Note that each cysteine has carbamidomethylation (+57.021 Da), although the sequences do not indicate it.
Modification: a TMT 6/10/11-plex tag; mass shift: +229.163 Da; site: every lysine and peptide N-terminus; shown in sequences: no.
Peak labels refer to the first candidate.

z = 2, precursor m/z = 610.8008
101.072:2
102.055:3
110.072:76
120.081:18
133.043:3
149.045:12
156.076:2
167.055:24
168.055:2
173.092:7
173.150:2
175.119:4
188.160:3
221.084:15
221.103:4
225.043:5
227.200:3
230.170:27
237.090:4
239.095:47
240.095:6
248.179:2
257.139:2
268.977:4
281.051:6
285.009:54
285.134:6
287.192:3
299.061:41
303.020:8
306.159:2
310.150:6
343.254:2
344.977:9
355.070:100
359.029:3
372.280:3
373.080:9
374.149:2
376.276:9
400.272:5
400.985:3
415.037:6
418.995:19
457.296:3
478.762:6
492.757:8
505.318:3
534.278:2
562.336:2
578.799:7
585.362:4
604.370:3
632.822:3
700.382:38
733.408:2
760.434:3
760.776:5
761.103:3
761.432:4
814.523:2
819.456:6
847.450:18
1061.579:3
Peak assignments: y(2) at 237.090; y(3) at 374.149; b(1) at 287.192; b(2) at 400.272; b(3) at 457.296; b(5) at 700.382; b(6) at 847.450; b(7)^2+ at 492.757; y(2)-CH4SO at 173.092; y(3)-CH4SO at 310.150; a(2) at 372.280; a(6) at 819.456; prec-CH4SO^2+ at 578.799; Imm-Q at 101.072; Imm-H at 110.072; Imm-F at 120.081; whole tag at 230.170
Suggested sequence: GLGQDFHM(ox)A - more likely than not, 80%; none of these - less likely, 20%
Observed mass: 1219.587 Da

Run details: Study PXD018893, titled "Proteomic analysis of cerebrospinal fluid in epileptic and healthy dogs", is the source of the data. Organism of origin: Canis lupus familiaris. CSF proteins (35 µg) reduced, alkylated, acetone-precipitated, trypsin-digested, TMT sixplex labelled with pooled internal standard; nanoLC on 50 cm PepMap C18, 120 min gradient, Q Exactive Plus positive mode DDA Top8 with HCD. The sample: material: cerebrospinal fluid. The protease here was trypsin. For these measurements the instrument was Q Exactive Plus.